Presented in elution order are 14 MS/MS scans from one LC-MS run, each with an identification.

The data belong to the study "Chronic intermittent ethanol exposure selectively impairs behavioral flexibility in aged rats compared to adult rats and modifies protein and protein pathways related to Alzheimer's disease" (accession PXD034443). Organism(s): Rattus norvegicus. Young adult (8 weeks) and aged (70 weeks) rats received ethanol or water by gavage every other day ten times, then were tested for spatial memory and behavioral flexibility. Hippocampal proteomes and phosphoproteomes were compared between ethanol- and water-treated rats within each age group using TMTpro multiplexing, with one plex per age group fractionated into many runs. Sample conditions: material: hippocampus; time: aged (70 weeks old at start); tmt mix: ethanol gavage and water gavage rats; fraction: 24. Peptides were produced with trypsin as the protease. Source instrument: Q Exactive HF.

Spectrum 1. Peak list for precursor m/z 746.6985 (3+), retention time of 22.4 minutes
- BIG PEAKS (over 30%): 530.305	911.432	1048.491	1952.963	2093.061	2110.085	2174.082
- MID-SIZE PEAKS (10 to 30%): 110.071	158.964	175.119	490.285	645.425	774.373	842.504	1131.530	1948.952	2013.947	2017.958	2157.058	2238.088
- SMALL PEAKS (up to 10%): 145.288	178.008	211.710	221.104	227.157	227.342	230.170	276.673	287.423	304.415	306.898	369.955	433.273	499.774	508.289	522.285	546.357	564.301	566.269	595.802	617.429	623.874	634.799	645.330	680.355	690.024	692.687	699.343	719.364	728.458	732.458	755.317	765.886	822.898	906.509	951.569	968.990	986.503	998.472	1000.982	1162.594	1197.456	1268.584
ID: [+304.2071]-QLVM[+15.9949]NHM[+15.9949]HHEDQQVR [99%]
Interpreted peaks: 911.432 -> y7; 1048.491 -> y8; 530.305 -> y4; 774.373 -> y6; 1131.530 -> y9-CH4SO; 110.071 -> imm. H; 175.119 -> y1; 645.425 -> b3; 842.504 -> b5-CH4SO; 2238.088 -> parent; 546.357 -> b2; 617.429 -> a3; 433.273 -> b1; 645.330 -> y5; 595.802 -> b7++; 522.285 -> b6++; 728.458 -> b4-CH4SO; 906.509 -> b5; 1268.584 -> y10-CH4SO

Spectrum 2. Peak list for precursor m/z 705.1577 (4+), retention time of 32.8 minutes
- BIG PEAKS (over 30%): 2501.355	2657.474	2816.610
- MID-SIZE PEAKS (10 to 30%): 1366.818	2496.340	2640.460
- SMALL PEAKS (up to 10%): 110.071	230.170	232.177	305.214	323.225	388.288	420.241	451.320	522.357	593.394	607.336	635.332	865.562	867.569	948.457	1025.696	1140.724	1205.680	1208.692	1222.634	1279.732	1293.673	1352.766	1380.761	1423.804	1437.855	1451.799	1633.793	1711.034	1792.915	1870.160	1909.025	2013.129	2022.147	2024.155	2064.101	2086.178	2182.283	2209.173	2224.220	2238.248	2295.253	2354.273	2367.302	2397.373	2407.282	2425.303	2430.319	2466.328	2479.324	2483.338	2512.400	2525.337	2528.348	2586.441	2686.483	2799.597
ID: [+304.2071]-DSQPSEK[+304.2071]APEDK[+304.2071]AAK[+304.2071] [99%]
Interpreted peaks: 1366.818 -> y7; 1451.799 -> b8; 1025.696 -> y4; 635.332 -> b3; 1380.761 -> b7; 1792.915 -> b11; 1437.855 -> y8; 420.241 -> b1; 305.214 -> whole tag; 451.320 -> y1; 522.357 -> y2; 1870.160 -> y9; 593.394 -> y3; 948.457 -> b6; 1140.724 -> y5; 1423.804 -> a8; 607.336 -> a3; 1352.766 -> a7; 2367.302 -> b14

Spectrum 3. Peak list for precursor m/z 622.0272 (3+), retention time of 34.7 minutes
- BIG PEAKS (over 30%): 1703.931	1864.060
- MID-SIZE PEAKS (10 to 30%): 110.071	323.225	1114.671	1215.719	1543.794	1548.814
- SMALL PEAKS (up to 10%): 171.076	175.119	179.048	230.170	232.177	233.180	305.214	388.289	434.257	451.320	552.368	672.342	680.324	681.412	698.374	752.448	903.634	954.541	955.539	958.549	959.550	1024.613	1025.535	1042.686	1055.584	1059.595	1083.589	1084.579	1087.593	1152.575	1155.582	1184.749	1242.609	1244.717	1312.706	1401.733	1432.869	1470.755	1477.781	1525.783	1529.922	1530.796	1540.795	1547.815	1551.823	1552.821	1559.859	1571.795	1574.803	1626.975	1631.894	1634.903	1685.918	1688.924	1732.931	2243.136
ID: [+304.2071]-EMDK[+304.2071]AETK[+304.2071] [90%]
Interpreted peaks: 1864.060 -> parent; 305.214 -> whole tag; 680.324 -> b3; 451.320 -> y1; 1184.749 -> y5; 552.368 -> y2; 434.257 -> b1; 1312.706 -> b6; 752.448 -> y4; 681.412 -> y3; 698.374 -> b7-H2O++

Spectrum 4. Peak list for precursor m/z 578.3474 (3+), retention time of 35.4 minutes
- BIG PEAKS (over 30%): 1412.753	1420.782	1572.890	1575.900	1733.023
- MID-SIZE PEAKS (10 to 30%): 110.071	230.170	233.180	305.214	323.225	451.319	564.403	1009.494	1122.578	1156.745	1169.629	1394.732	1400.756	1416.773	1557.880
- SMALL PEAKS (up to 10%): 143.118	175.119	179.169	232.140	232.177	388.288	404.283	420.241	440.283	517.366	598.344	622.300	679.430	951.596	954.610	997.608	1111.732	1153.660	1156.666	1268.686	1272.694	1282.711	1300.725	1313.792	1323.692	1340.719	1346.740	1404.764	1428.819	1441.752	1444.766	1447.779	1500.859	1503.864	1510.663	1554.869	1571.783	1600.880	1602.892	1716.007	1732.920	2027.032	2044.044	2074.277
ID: [+304.2071]-DSDK[+304.2071]DLK[+304.2071] [90%]
Interpreted peaks: 1733.023 -> parent; 305.214 -> whole tag; 451.319 -> y1; 564.403 -> y2; 1169.629 -> b5; 622.300 -> b3; 420.241 -> b1; 1313.792 -> y6; 1111.732 -> y4; 679.430 -> y3; 1282.711 -> b6

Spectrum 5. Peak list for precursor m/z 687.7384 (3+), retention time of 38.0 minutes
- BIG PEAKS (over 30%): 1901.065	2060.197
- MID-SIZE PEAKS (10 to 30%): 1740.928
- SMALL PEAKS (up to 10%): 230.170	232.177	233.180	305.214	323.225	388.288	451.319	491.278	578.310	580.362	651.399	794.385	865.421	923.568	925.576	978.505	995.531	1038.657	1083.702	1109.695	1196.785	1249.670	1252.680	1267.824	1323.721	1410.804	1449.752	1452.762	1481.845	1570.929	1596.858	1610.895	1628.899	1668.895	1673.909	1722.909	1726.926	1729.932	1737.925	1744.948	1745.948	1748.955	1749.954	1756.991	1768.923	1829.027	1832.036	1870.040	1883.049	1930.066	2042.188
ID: [+304.2071]-GESSEALK[+304.2071]AEK[+304.2071] [99%]
Interpreted peaks: 1410.804 -> b8; 651.399 -> y3; 451.319 -> y1; 865.421 -> b6; 794.385 -> b5; 978.505 -> b7; 1083.702 -> y4; 1610.895 -> b10; 305.214 -> whole tag; 580.362 -> y2; 1481.845 -> b9; 1267.824 -> y6; 1196.785 -> y5; 1570.929 -> y9; 491.278 -> b2; 578.310 -> b3

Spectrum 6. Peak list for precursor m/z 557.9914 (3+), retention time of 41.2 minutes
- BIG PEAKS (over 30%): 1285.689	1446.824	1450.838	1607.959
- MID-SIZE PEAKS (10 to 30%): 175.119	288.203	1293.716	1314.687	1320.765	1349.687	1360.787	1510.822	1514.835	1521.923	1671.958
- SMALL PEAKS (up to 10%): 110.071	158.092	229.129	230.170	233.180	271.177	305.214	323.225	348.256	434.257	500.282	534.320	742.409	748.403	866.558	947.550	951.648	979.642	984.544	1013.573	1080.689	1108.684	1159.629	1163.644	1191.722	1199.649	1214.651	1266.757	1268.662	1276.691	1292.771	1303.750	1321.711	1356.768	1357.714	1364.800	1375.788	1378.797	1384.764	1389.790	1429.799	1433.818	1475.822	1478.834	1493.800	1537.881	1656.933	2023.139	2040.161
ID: [+304.2071]-K[+304.2071]ELEM[+15.9949]EIR [90%]
Interpreted peaks: 288.203 -> y2; 1671.958 -> parent; 1320.765 -> b6-CH4SO; 175.119 -> y1; 1108.684 -> b4; 951.648 -> a3; 500.282 -> y4-CH4SO; 1080.689 -> a4; 979.642 -> b3; 866.558 -> b2; 1191.722 -> b5-CH4SO; 1384.764 -> b6; 305.214 -> whole tag; 271.177 -> y2-NH3; 158.092 -> y1-NH3; 742.409 -> y6-CH4SO; 1356.768 -> a6

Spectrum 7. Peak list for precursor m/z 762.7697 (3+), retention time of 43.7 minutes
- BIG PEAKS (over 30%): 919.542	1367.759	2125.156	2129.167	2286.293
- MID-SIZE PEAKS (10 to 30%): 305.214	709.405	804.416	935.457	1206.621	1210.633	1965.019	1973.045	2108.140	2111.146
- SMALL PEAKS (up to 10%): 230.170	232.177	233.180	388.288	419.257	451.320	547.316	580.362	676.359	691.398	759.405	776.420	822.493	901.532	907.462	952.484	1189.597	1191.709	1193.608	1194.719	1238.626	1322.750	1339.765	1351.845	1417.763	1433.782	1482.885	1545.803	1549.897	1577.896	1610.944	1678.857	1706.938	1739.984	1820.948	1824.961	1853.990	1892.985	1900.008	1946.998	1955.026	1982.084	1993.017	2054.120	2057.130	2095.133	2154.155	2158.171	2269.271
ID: [+304.2071]-NQEQMK[+304.2071]PLEEK[+304.2071] [99%]
Interpreted peaks: 2286.293 -> parent; 919.542 -> y5; 1367.759 -> b6; 804.416 -> b4; 935.457 -> b5; 305.214 -> whole tag; 709.405 -> y3; 1339.765 -> a6; 451.320 -> y1; 676.359 -> b3; 580.362 -> y2; 1351.845 -> y6; 419.257 -> b1; 1706.938 -> b9; 1482.885 -> y7; 1577.896 -> b8; 547.316 -> b2; 822.493 -> y4; 1610.944 -> y8; 1739.984 -> y9; 901.532 -> y5-H2O; 907.462 -> a5; 691.398 -> y3-H2O; 776.420 -> a4; 1549.897 -> a8

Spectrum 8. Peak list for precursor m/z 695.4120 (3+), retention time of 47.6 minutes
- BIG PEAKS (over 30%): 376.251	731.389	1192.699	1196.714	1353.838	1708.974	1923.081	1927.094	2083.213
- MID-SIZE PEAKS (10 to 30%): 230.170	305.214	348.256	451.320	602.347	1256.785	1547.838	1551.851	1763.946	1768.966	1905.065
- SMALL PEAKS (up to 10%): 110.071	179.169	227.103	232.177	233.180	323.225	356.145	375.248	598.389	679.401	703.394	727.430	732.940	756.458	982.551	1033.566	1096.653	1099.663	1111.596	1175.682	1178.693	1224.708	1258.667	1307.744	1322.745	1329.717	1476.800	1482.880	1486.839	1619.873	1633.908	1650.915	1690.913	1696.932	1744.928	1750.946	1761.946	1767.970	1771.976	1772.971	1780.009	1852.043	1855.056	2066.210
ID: [+304.2071]-APEEPPK[+304.2071]EFK[+304.2071] [99%]
Interpreted peaks: 1353.838 -> y6; 376.251 -> b1; 1708.974 -> y9; 731.389 -> b4; 305.214 -> whole tag; 1256.785 -> y5; 348.256 -> a1; 451.320 -> y1; 602.347 -> b3; 598.389 -> y2; 356.145 -> PEE internal; 727.430 -> y3; 703.394 -> a4; 1482.880 -> y7; 1486.839 -> b8; 756.458 -> EPPK[+304.2071] internal; 732.940 -> y7-H2O++; 1633.908 -> b9; 679.401 -> b7++; 982.551 -> PEEPPK[+304.2071] internal

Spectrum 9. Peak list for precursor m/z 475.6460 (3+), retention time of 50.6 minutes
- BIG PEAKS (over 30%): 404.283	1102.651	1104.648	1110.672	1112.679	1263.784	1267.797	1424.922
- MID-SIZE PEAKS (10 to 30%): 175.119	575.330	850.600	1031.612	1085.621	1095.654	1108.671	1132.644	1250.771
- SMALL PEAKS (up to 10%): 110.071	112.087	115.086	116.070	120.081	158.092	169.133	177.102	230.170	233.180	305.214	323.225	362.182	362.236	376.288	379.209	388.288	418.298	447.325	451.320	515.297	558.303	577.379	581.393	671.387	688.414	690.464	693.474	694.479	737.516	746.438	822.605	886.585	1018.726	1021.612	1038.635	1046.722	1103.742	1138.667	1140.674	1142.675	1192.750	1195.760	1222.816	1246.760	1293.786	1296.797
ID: [+304.2071]-LPVK[+304.2071]GFR [90%]
Interpreted peaks: 1424.922 -> parent; 175.119 -> y1; 1103.742 -> b5; 120.081 -> imm. F; 305.214 -> whole tag; 1046.722 -> b4; 158.092 -> y1-NH3; 1018.726 -> a4; 362.182 -> y3-NH3; 418.298 -> b1; 379.209 -> y3; 112.087 -> imm. R-NH3

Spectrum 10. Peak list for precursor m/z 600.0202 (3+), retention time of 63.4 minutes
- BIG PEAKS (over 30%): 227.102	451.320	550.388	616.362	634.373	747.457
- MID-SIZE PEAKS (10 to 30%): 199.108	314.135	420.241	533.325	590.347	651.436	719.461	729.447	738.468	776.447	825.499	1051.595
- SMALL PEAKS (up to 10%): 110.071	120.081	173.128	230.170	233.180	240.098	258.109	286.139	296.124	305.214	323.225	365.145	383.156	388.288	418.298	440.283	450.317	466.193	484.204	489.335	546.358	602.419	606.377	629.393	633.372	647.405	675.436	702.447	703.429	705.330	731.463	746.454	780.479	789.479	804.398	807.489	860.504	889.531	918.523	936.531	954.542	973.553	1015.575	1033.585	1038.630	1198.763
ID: [+304.2071]-DLTIPESSTVK[+304.2071] [99%]
Interpreted peaks: 634.373 -> b3; 451.320 -> y1; 747.457 -> b4; 550.388 -> y2; 616.362 -> b3-H2O; 227.102 -> PE internal; 729.447 -> b4-H2O; 199.108 -> PE-CO internal; 314.135 -> PES internal; 825.499 -> y5; 651.436 -> y3; 533.325 -> b2; 719.461 -> a4; 420.241 -> b1; 738.468 -> y4; 1051.595 -> y7; 296.124 -> PES-H2O internal; 305.214 -> whole tag; 606.377 -> a3; 954.542 -> y6; 973.553 -> b6; 633.372 -> y9++; 1033.585 -> y7-H2O; 936.531 -> y6-H2O; 807.489 -> y5-H2O

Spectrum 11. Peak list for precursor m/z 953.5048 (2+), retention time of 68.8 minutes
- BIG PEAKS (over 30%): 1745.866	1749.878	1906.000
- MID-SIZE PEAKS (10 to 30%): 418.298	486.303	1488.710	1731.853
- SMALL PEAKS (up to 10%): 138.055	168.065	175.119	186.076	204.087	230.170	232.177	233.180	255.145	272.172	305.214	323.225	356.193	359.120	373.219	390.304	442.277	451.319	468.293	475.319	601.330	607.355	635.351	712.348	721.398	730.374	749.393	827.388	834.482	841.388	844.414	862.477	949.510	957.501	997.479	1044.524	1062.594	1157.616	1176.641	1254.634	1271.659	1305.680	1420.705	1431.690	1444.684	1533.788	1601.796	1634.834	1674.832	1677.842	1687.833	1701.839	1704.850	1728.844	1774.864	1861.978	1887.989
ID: [+304.2071]-LGC[+57.0215]NISINEDITPR [99%]
Interpreted peaks: 1906.000 -> parent; 486.303 -> y4; 1488.710 -> y13; 418.298 -> b1; 749.393 -> b4; 1420.705 -> b10; 1044.524 -> y9; 862.477 -> b5; 601.330 -> y5; 272.172 -> y2; 255.145 -> y2-NH3; 305.214 -> whole tag; 949.510 -> b6; 390.304 -> a1; 1271.659 -> y11; 1157.616 -> y10; 844.414 -> y7; 1062.594 -> b7; 1431.690 -> y12; 834.482 -> a5; 475.319 -> b2; 373.219 -> y3; 635.351 -> b3; 175.119 -> y1; 957.501 -> y8; 1305.680 -> b9; 1176.641 -> b8; 827.388 -> y7-NH3; 356.193 -> y3-NH3; 730.374 -> y6; 1634.834 -> b12; 721.398 -> a4; 468.293 -> y4-H2O; 607.355 -> a3; 1254.634 -> y11-NH3; 359.120 -> NED internal; 1533.788 -> b11

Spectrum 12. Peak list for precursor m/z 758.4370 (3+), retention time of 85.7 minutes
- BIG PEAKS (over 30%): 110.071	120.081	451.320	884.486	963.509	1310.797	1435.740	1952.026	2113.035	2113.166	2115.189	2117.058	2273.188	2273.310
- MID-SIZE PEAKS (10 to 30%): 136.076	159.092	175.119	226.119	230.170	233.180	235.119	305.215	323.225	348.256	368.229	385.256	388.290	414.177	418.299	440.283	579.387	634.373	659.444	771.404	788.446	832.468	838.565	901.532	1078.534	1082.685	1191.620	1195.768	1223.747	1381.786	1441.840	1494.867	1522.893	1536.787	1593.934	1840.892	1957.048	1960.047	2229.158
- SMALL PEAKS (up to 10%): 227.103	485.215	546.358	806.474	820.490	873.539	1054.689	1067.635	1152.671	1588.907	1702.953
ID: [+304.2071]-K[+304.2071]TPFIDMFNSVPLR [99%]
Interpreted peaks: 2273.310 -> parent; 120.081 -> imm. F; 963.509 -> y8; 1435.740 -> y12; 1310.797 -> b6; 305.215 -> whole tag; 1536.787 -> y13; 1078.534 -> y9; 175.119 -> y1; 368.229 -> y3-NH3; 385.256 -> y3; 838.565 -> b2; 1195.768 -> b5; 1082.685 -> b4; 1441.840 -> b7; 1191.620 -> y10; 832.468 -> y7; 1588.907 -> b8; 1054.689 -> a4; 1702.953 -> b9

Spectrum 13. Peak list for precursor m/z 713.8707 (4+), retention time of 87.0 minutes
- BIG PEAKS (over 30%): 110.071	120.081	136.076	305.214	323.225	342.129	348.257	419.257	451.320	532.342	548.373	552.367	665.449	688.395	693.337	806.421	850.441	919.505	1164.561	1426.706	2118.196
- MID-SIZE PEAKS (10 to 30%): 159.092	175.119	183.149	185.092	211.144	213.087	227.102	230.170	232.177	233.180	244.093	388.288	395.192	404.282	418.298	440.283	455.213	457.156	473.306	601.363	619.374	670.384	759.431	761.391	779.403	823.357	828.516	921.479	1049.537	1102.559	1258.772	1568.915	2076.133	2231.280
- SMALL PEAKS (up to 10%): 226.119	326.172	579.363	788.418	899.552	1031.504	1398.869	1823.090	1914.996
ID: [+304.2071]-NISC[+57.0215]AAQDPEDLSTFAYITK[+304.2071] [99%]
Interpreted peaks: 451.320 -> y1; 552.367 -> y2; 120.081 -> imm. F; 136.076 -> imm. Y; 850.441 -> b5; 342.129 -> DPE internal; 305.214 -> whole tag; 419.257 -> b1; 1164.561 -> b8; 532.342 -> b2; 665.449 -> y3; 921.479 -> b6; 779.403 -> b4; 601.363 -> b3-H2O; 828.516 -> y4; 619.374 -> b3; 1049.537 -> b7; 457.156 -> DPED internal; 455.213 -> PEDL internal; 761.391 -> b4-H2O; 899.552 -> y5

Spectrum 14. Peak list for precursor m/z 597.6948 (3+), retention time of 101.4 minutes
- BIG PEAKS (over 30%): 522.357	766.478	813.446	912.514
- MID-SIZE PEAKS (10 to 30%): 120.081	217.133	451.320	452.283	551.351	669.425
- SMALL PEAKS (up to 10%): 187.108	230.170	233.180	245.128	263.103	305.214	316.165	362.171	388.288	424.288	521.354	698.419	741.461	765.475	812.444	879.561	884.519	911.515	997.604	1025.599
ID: [+304.2071]-FVFDVLPFAK[+304.2071] [99%]
Interpreted peaks: 813.446 -> b4; 766.478 -> y4; 522.357 -> y2; 912.514 -> b5; 669.425 -> y3; 551.351 -> b2; 217.133 -> PF-CO internal; 451.320 -> y1; 452.283 -> b1; 120.081 -> imm. F; 1025.599 -> b6; 698.419 -> b3; 245.128 -> PF internal; 263.103 -> FD internal; 884.519 -> a5; 305.214 -> whole tag; 316.165 -> PFA internal; 424.288 -> a1; 362.171 -> VFD internal; 997.604 -> a6; 879.561 -> y5